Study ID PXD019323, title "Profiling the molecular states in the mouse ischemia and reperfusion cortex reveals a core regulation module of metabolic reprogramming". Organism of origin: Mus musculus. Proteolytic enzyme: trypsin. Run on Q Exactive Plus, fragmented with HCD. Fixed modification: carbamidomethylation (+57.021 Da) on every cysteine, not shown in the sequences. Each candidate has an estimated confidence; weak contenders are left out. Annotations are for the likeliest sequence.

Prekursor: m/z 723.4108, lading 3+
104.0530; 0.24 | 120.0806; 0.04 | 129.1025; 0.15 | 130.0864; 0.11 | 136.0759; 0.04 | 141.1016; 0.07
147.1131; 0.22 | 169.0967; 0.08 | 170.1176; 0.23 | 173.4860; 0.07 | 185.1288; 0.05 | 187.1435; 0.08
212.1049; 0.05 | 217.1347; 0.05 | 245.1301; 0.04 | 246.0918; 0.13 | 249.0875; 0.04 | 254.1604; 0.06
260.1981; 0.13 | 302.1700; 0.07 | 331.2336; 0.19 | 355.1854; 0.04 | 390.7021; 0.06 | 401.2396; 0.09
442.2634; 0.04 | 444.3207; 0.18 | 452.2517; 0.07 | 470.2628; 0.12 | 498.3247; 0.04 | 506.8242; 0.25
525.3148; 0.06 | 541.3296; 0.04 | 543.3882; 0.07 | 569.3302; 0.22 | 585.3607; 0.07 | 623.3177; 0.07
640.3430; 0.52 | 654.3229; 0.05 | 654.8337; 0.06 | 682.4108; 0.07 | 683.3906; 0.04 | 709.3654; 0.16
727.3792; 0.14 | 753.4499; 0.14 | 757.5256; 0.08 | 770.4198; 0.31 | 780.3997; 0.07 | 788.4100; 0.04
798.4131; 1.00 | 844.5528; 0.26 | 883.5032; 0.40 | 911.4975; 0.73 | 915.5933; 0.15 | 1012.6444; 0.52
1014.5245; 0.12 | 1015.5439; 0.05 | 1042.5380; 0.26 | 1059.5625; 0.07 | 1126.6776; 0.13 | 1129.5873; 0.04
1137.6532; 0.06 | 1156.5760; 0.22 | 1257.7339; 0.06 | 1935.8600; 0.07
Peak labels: 147.11 y_1 +K | 260.20 y_2 +L | 331.23 y_3 +A | 444.32 y_4 +I | 543.39 y_5 +V | 757.53 y_6 +K(+86.04) | 844.55 y_7 +S | 915.59 y_8 +A | 1012.64 y_9 +P | 506.82 y_9 2+ | 1126.68 y_10 +N | 1257.73 y_11 +M | 254.16 b_2 +RP | 525.31 b_5 +ISA | 640.34 b_6 +D | 727.38 b_7 +S | 798.41 b_8 +A | 911.50 b_9 +I | 1042.54 b_10 +M | 1156.58 b_11 +N | 129.10 y_1-H2O | 130.09 y_1-NH3 | 623.32 b_6-NH3 | 709.37 b_7-H2O | 355.19 b_7-H2O 2+ | 780.40 b_8-H2O | 390.70 b_8-H2O 2+ | 654.32 b_13-NH3 2+ | 770.42 a_8 | 883.50 a_9 | 141.10 internal-PA-CO | 169.10 internal-PA | 185.13 internal-AI | 212.10 internal-NP | 245.13 internal-IM | 246.09 internal-MN | 302.17 internal-SK(+86.04) | 401.24 internal-SK(+86.04)V | 470.26 internal-PASK(+86.04) | 569.33 internal-PASK(+86.04)V | 682.41 internal-PASK(+86.04)VI | 104.05 imm M
Peptide call: RPISADSAIMNPASK(+86.04)VIALK
Estimated confidence: 90%
Also possible: none in contention
PTMs: hydroxyisobutyrylation on K15; Elemental formula: C95H166N26O29S; Calculated mass: 2167.2035 Da; Error: +3.3 ppm; Bond coverage: 16 of 19; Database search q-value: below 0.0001; Precursor neutral mass: 2167.211 Da